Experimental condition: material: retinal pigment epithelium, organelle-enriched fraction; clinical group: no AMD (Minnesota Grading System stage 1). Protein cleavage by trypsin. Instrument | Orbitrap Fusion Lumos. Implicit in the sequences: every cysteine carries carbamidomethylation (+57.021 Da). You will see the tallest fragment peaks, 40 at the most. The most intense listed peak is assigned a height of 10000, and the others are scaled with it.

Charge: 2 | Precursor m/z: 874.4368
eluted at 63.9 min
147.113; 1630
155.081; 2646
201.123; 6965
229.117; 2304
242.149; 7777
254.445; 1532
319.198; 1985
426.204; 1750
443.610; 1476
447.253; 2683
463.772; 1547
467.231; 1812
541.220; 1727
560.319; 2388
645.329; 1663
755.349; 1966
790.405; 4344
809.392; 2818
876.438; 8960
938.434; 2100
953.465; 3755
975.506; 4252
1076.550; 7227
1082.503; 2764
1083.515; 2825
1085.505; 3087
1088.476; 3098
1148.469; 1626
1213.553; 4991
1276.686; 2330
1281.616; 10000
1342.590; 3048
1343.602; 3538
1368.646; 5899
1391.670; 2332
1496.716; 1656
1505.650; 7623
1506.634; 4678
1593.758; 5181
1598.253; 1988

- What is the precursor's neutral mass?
  By the relation M = (m/z − 1.00728) × 2, M is 1746.859 Da.

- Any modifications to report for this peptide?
  Negative.

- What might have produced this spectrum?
  1. DIQDSLTVSNEVQTAK, 99%

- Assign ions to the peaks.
  876.438 -> y8 | 1076.550 -> y10 | 201.123 -> a2 | 975.506 -> y9 | 447.253 -> y4 | 1276.686 -> y12 | 229.117 -> b2 | 319.198 -> y3 | 755.349 -> b7-H2O | 541.220 -> b5-H2O | 147.113 -> y1
Further peaks fit a co-eluting peptide: IQYEMEYTEGISQR, charge 2, m/z 873.90; its peaks: 242.149 -> b2 | 790.405 -> y7 | 953.465 -> y8 | 1082.503 -> y9 | 1213.553 -> y10 | 1342.590 -> y11 | 1505.650 -> y12